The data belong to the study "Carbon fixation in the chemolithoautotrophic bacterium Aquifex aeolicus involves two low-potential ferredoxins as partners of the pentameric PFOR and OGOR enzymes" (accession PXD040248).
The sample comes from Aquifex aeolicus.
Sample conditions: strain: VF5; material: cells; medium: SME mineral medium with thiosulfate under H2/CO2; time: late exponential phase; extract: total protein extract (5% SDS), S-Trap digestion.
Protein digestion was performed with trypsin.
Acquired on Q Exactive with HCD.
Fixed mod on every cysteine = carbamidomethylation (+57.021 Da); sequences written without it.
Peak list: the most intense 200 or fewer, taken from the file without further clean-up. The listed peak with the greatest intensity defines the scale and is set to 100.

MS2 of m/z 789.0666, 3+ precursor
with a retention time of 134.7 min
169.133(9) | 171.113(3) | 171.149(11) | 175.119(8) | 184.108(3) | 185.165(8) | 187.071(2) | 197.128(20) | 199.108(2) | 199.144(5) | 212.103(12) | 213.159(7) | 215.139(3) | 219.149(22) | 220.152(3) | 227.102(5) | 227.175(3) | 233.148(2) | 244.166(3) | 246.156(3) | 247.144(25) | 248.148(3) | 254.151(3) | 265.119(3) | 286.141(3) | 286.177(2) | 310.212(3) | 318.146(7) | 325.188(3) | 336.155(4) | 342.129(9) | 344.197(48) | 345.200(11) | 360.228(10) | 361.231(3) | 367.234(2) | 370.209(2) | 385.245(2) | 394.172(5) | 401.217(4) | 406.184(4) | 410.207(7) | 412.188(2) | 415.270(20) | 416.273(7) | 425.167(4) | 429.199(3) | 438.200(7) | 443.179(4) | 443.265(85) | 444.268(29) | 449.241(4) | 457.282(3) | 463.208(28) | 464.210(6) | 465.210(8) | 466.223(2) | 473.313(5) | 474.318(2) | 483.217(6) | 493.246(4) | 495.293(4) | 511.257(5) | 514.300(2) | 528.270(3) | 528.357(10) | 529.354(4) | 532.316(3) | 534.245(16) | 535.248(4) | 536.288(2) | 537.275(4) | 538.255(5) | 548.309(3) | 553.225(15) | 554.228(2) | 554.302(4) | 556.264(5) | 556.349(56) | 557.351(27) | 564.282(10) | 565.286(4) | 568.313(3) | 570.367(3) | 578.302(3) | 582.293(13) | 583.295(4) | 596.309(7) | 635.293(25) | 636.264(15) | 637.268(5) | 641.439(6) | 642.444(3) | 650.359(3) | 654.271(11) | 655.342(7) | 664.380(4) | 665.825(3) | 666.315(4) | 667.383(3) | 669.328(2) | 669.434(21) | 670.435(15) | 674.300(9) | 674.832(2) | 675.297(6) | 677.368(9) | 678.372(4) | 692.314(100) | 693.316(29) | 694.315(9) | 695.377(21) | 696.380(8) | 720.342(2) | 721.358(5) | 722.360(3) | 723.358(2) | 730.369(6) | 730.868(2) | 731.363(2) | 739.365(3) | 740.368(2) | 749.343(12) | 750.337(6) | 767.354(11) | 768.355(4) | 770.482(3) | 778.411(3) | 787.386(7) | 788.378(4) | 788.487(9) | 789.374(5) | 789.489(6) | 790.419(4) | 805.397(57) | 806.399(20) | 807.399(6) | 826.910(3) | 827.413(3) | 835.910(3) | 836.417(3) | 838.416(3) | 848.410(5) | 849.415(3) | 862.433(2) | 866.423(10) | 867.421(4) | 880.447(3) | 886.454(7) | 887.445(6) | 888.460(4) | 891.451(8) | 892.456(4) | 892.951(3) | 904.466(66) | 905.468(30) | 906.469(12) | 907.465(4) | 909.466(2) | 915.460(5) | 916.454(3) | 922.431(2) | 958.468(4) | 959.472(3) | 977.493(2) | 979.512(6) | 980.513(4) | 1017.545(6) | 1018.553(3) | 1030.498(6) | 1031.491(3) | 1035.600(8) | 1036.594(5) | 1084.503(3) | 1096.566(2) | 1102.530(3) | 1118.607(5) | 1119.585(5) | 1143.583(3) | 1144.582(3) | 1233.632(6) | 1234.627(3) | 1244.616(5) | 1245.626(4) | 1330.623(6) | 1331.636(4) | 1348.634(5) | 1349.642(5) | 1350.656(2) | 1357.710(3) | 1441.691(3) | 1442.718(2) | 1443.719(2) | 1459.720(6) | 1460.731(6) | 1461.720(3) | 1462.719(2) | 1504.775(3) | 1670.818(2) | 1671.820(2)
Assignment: VFYTALPNPEDTIVIGTAGCAR (prob. 0.99)
PTMs: only the fixed ones
Molecular formula: C105H165N27O33S
Calculated mass: 2364.1784 Da
Cleavages seen: 19 of 21
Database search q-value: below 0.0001
Precursor neutral mass: 2364.178 Da
Fragment ions: {"692.314": "y7", "904.466": "y9", "805.397": "y8", "905.468": "y9 isotope", "693.316": "y7 isotope", "463.208": "y4", "247.144": "b2", "635.293": "y6", "219.149": "a2", "695.377": "b6", "806.399": "y8 isotope", "197.128": "int(TI-H2O)", "534.245": "y5", "553.225": "int(PNPED)", "582.293": "b5", "212.103": "int(PN)", "906.469": "y9 2nd isotope", "654.271": "int(PNPEDT)", "564.282": "b5-H2O", "342.129": "int(PED)", "677.368": "b6-H2O", "694.315": "y7 2nd isotope", "674.300": "y7-H2O", "696.380": "b6 isotope", "175.119": "y1", "185.165": "int(IV-CO)", "787.386": "y15²⁺", "886.454": "y9-H2O", "410.207": "b3", "213.159": "int(IV)", "318.146": "y6²⁺", "438.200": "int(PNPE)", "807.399": "y8 2nd isotope", "1233.632": "y12", "1459.720": "y14", "887.445": "y9-NH3", "1330.623": "b12-H2O", "1460.731": "y14 isotope", "464.210": "y4 isotope", "1017.545": "y10", "730.369": "y14²⁺", "1118.607": "y11", "1349.642": "b12 isotope", "1348.634": "b12", "556.264": "int(PEDTI)", "511.257": "b4", "227.102": "int(PE)", "721.358": "y14-H2O²⁺", "1331.636": "b12-H2O isotope", "406.184": "y3", "535.248": "y5 isotope", "493.246": "b4-H2O", "888.460": "b8-H2O", "449.241": "int(YTAL)", "907.465": "y9 3rd isotope", "678.372": "b6-H2O isotope", "583.295": "b5 isotope", "443.179": "int(PEDT)", "565.286": "b5-H2O isotope", "336.155": "int(YTA)", "827.413": "y16-H2O²⁺ isotope", "1018.553": "y10 isotope", "1234.627": "y12 isotope", "215.139": "int(TI)", "826.910": "y16-H2O²⁺", "265.119": "int(YT)", "248.148": "b2 isotope", "220.152": "a2 isotope", "836.417": "y16²⁺ isotope", "171.113": "int(IG)", "667.383": "a6", "835.910": "y16²⁺", "184.108": "int(PN-CO)", "325.188": "int(LPN)", "246.156": "y2", "1670.818": "y16", "1443.719": "b13-H2O", "554.228": "int(PNPED) isotope", "286.177": "int(TAL)", "199.108": "int(PE-CO)", "412.188": "int(FYT)", "730.868": "y14²⁺ isotope", "1671.820": "y16 isotope", "1350.656": "b12 2nd isotope", "731.363": "y14²⁺ 2nd isotope"}